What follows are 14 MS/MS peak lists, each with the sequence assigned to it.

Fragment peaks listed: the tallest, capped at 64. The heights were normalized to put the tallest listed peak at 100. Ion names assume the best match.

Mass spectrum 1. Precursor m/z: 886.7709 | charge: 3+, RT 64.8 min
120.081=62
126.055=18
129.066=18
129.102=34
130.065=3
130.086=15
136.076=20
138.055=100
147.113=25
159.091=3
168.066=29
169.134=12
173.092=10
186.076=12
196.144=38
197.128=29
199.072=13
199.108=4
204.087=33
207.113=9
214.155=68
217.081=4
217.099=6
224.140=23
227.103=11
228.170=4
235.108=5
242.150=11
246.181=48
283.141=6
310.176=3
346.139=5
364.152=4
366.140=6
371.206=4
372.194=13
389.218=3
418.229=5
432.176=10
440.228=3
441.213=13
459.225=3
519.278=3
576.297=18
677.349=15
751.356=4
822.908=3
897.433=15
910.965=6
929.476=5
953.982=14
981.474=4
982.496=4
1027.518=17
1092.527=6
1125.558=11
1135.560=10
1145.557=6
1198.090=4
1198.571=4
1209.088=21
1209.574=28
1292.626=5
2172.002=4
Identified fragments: 147.113 (y1 +K), 246.181 (y2 +V), 418.229 (y4 +GD), 519.278 (y5 +T), 576.297 (y6 +G), 677.349 (y7 +T), 897.433 (y9 +GY), 953.982 (y19++), 1027.518 (y20++ +F), 1135.560 (y22++ +SE), 1209.088 (y23++ +F), 242.150 (b2 +QI), 389.218 (b3 +F), 129.102 (y1-H2O), 130.086 (y1-NH3), 228.170 (y2-H2O), 224.140 (b2-H2O), 371.206 (b3-H2O), 372.194 (b3-NH3), 459.225 (b4-NH3), 822.908 (b15-H2O++), 1198.571 (b23-NH3++), 214.155 (a2), 169.134 (int(PV-CO)), 197.128 (int(PV)), 199.072 (int(SE-H2O)), 207.113 (int(FS-CO)), 217.081 (int(SE)), 217.099 (int(FS-H2O)), 235.108 (int(FS)), 346.139 (int(FSE-H2O)), 364.152 (int(FSE)), 120.081 (Imm-F), 136.076 (Imm-Y)
Proposed peptide: QIFSEFSGGIRPVDEVGYTGTGDVK
Est. probability: 99%

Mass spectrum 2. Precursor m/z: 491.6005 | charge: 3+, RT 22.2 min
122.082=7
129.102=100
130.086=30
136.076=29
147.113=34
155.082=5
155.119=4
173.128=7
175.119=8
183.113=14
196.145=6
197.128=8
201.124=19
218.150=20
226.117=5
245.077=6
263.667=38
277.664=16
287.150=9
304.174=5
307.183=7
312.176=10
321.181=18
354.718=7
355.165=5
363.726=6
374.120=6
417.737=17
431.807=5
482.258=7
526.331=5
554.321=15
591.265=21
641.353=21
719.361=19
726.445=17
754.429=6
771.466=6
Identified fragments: 147.113 (y1 +K), 218.150 (y2 +A), 591.265 (y5 +DEE), 719.361 (y6 +K), 304.174 (b2 +FR), 554.321 (b4 +LH), 277.664 (b4++), 641.353 (b5 +S), 321.181 (b5++), 754.429 (b6 +I), 129.102 (y1-H2O), 130.086 (y1-NH3), 201.124 (y2-NH3), 287.150 (b2-NH3), 312.176 (b5-H2O++), 726.445 (a6), 245.077 (int(DE)), 374.120 (int(DEE))
Proposed peptide: FRLHSIKDEEAK
Est. probability: 99%

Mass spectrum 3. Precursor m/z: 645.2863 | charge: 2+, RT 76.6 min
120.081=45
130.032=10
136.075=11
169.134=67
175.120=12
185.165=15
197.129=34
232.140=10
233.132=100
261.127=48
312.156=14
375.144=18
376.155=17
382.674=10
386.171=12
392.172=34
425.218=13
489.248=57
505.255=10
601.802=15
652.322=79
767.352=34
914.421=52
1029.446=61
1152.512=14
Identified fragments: 175.120 (y1 +R), 232.140 (y2 +G), 392.172 (y3 +C[Carbamidomethyl]), 505.255 (y4 +L), 652.322 (y5 +F), 767.352 (y6 +D), 914.421 (y7 +F), 1029.446 (y8 +D), 261.127 (b2 +M[Oxidation]L), 376.155 (b3 +D), 375.144 (y3-NH3), 197.129 (b2-CH4SO), 312.156 (b3-CH4SO), 233.132 (a2), 120.081 (Imm-F)
Proposed peptide: M[Oxidation]LDFDFLC[Carbamidomethyl]GR
Est. probability: 99%

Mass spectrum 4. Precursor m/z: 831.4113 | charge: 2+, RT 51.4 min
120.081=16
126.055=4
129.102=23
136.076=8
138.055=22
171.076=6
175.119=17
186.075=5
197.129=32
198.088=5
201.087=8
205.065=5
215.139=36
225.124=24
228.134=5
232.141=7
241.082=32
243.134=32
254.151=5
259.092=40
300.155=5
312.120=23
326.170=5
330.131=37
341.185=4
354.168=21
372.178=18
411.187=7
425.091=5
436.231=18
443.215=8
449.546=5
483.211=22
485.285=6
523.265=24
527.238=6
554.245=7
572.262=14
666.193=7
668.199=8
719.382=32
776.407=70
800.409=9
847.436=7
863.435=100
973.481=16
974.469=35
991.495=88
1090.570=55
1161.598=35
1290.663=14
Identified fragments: 175.119 (y1 +R), 232.141 (y2 +G), 436.231 (y4 +GF), 523.265 (y5 +S), 719.382 (y7 +PV), 776.407 (y8 +G), 863.435 (y9 +S), 991.495 (y10 +Q), 1090.570 (y11 +V), 1161.598 (y12 +A), 1290.663 (y13 +E), 243.134 (b2 +EL), 372.178 (b3 +E), 572.262 (b5 +EA), 973.481 (y10-H2O), 974.469 (y10-NH3), 225.124 (b2-H2O), 354.168 (b3-H2O), 483.211 (b4-H2O), 554.245 (b5-H2O), 215.139 (a2), 197.129 (int(PV)), 201.087 (int(EA)), 228.134 (int(VQ)), 241.082 (int(EE-H2O)), 254.151 (int(GPV)), 259.092 (int(EE)), 300.155 (int(EAV)), 312.120 (int(EEA-H2O)), 330.131 (int(EEA)), 341.185 (int(SGPV)), 443.215 (int(LEEA)), 120.081 (Imm-F)
Proposed peptide: ELEEAVQSGPVSGFGR
Est. probability: 99%

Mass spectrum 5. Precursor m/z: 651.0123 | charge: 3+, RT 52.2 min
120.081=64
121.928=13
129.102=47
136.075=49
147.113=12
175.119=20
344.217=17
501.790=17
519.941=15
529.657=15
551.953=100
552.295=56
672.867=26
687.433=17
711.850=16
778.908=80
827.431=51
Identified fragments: 175.119 (y1 +R), 687.433 (y6), 344.217 (y6++), 501.790 (y9++ +SLD), 672.867 (y12++ +NID), 778.908 (y14++ +PD), 827.431 (y15++ +P)
Proposed peptide: LSPPPDNIDSLDSAVVRR
Est. probability: 90%

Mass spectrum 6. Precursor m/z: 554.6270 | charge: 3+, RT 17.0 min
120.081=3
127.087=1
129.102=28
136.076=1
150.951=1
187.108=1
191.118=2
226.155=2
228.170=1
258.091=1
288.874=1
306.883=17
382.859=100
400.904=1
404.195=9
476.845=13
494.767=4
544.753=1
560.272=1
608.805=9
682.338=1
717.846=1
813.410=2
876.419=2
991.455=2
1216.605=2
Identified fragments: 404.195 (y3 +PC[Carbamidomethyl]K), 876.419 (y7), 991.455 (y8 +D), 560.272 (y9++ +K), 1216.605 (y10 +P), 608.805 (y10++), 682.338 (y11++ +F), 717.846 (y12++ +A), 228.170 (b2 +VK), 129.102 (y1-H2O), 120.081 (Imm-F)
Proposed peptide: VKAFPKDDQTKPC[Carbamidomethyl]K
Est. probability: 99%

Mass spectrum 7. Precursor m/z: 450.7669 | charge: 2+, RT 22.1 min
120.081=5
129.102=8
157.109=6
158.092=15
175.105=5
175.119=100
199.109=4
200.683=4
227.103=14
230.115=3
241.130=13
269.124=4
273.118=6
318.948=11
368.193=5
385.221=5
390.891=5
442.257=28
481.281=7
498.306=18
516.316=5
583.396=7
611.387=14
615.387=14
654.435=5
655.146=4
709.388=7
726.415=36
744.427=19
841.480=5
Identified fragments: 175.119 (y1 +R), 516.316 (y4 +ILD), 615.387 (y5 +V), 744.427 (y6 +E), 385.221 (b3 +REV), 498.306 (b4 +I), 611.387 (b5 +L), 726.415 (b6 +D), 157.109 (y1-H2O), 158.092 (y1-NH3), 273.118 (y2-NH3), 269.124 (b2-NH3), 368.193 (b3-NH3), 481.281 (b4-NH3), 709.388 (b6-NH3), 583.396 (a5), 442.257 (parent-NH3++)
Proposed peptide: REVILDR
Est. probability: 99%

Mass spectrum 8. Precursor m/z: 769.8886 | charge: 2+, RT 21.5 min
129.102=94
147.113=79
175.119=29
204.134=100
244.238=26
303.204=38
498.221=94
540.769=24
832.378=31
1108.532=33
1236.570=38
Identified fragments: 147.113 (y1 +K), 204.134 (y2 +G), 303.204 (y3 +V), 832.378 (b8), 498.221 (b9++ +Y), 1108.532 (b10 +I), 1236.570 (b11 +Q), 129.102 (y1-H2O)
Proposed peptide: GGNVTHHEYIQVGK
Est. probability: 90%

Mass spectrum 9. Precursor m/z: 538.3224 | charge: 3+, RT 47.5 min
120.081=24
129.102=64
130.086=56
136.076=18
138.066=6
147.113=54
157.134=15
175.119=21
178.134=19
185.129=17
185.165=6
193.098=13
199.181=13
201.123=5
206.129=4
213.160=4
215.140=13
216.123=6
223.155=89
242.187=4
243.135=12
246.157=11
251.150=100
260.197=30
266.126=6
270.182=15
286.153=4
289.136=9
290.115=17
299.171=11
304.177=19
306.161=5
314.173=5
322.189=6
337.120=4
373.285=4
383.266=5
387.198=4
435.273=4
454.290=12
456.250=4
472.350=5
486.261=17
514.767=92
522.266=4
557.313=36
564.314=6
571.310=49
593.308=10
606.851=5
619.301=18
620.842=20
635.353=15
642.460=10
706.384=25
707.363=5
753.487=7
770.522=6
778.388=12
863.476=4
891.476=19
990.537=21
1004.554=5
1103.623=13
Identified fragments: 147.113 (y1 +K), 260.197 (y2 +L), 373.285 (y3 +L), 472.350 (y4 +V), 642.460 (y6 +GI), 770.522 (y7 +Q), 454.290 (y8++ +H), 251.150 (b2 +HL), 322.189 (b3 +A), 435.273 (b4 +L), 564.314 (b5 +E), 635.353 (b6 +A), 706.384 (b7 +A), 486.261 (b9++ +HQ), 514.767 (b10++ +G), 571.310 (b11++ +I), 620.842 (b12++ +V), 129.102 (y1-H2O), 130.086 (y1-NH3), 242.187 (y2-H2O), 753.487 (y7-NH3), 304.177 (b3-H2O), 223.155 (a2), 157.134 (int(LA-CO)), 185.129 (int(LA)), 185.165 (int(IV-CO)), 213.160 (int(IV)), 215.140 (int(LE-CO)), 243.135 (int(LE)), 266.126 (int(HQ)), 270.182 (int(GIV)), 299.171 (int(QGI)), 314.173 (int(ALE)), 383.266 (int(GIVL))
Proposed peptide: HLALEAAHQGIVLLK
Est. probability: 99%

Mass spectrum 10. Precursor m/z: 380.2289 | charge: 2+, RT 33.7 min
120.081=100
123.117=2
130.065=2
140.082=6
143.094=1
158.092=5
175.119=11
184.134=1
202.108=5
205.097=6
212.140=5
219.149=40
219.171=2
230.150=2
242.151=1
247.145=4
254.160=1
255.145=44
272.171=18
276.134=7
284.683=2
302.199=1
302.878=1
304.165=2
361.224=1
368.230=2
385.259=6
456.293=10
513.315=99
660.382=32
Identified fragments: 175.119 (y1 +R), 272.171 (y2 +P), 385.259 (y3 +I), 456.293 (y4 +A), 513.315 (y5 +G), 660.382 (y6 +F), 247.145 (b2 +VF), 304.165 (b3 +G), 158.092 (y1-NH3), 254.160 (y2-H2O), 255.145 (y2-NH3), 368.230 (y3-NH3), 219.149 (a2), 205.097 (int(FG)), 242.151 (int(GAI)), 276.134 (int(FGA)), 120.081 (Imm-F)
Proposed peptide: VFGAIPR
Est. probability: 99%

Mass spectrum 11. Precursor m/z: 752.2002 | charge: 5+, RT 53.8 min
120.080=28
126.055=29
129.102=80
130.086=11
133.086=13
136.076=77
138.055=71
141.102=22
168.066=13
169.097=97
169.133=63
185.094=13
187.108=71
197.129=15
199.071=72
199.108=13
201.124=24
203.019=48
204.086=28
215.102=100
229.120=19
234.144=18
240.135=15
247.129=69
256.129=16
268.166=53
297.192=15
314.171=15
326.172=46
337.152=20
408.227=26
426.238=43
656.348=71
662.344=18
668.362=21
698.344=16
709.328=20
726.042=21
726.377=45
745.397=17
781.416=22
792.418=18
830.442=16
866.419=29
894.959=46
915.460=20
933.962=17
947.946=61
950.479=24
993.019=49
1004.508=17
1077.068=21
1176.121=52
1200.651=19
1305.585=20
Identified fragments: 234.144 (y2 +SK), 1004.508 (y9), 745.397 (y13++), 830.442 (y15++ +VA), 894.959 (y16++ +E), 993.019 (y18++ +PV), 662.344 (y18+++), 1077.068 (y20++ +PA), 1176.121 (y22++ +PT), 215.102 (b2 +VD), 314.171 (b3 +V), 698.344 (b7), 129.102 (y1-H2O), 130.086 (y1-NH3), 187.108 (a2), 240.135 (int(APA)), 256.129 (int(SPA)), 268.166 (int(PAV)), 297.192 (int(PAK)), 326.172 (int(PVE))
Proposed peptide: VDVESPAVLAPAKEPTPAPVEVADEKIHNPPPVESK
Est. probability: 90%

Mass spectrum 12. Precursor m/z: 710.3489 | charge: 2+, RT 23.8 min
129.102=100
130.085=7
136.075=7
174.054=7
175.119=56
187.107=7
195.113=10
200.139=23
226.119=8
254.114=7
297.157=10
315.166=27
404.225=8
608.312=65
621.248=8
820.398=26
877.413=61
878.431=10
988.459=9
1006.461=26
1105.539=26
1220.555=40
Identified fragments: 175.119 (y1 +R), 404.225 (y3 +QT), 608.312 (y5 +GF), 820.398 (y7 +PD), 877.413 (y8 +G), 1006.461 (y9 +E), 1220.555 (y11 +DV), 200.139 (b2 +AK), 315.166 (b3 +D), 297.157 (b3-H2O)
Proposed peptide: AKDVEGPDGFQTR
Est. probability: 99%

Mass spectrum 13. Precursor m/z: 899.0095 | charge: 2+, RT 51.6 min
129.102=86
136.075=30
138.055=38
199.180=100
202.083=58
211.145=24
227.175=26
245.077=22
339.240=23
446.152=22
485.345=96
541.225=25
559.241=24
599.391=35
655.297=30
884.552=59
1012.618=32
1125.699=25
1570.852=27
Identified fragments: 485.345 (y4), 599.391 (y5 +N), 884.552 (y8 +SVV), 1012.618 (y9 +Q), 1125.699 (y10 +I), 1570.852 (y14), 227.175 (b2 +II), 129.102 (y1-H2O), 655.297 (b6-NH3), 199.180 (a2), 202.083 (int(NS)), 211.145 (int(PI)), 245.077 (int(DE)), 339.240 (int(PIK)), 446.152 (int(NSDE))
Proposed peptide: IINSDEIQSVVNPIKK
Est. probability: 90%

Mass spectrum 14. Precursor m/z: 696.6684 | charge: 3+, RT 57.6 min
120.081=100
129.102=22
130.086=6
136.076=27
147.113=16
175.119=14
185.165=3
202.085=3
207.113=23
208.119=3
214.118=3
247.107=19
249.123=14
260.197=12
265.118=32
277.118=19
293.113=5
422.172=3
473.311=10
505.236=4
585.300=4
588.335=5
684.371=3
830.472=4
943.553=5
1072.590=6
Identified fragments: 147.113 (y1 +K), 260.197 (y2 +L), 473.311 (y5 +GGV), 588.335 (y6 +D), 830.472 (y8 +NK), 943.553 (y9 +L), 1072.590 (y10 +E), 293.113 (b2 +EY), 129.102 (y1-H2O), 130.086 (y1-NH3), 422.172 (b3-H2O), 265.118 (a2), 214.118 (int(GGV)), 249.123 (int(FE-CO)), 277.118 (int(FE)), 120.081 (Imm-F), 136.076 (Imm-Y)
Proposed peptide: EYFEENGFELNKDGGVLK
Est. probability: 90%

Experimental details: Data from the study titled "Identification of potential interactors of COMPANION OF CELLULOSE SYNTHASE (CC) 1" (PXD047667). This one is from Arabidopsis thaliana. Experimental condition: material: seedlings; time: 10 days growth; medium: liquid half-strength Murashige and Skoog with 1% sucrose; extract: microsomal fraction, anti-GFP immunoprecipitation. Cleaved with trypsin. The measurements used Q Exactive HF as the mass spectrometer and HCD for fragmentation.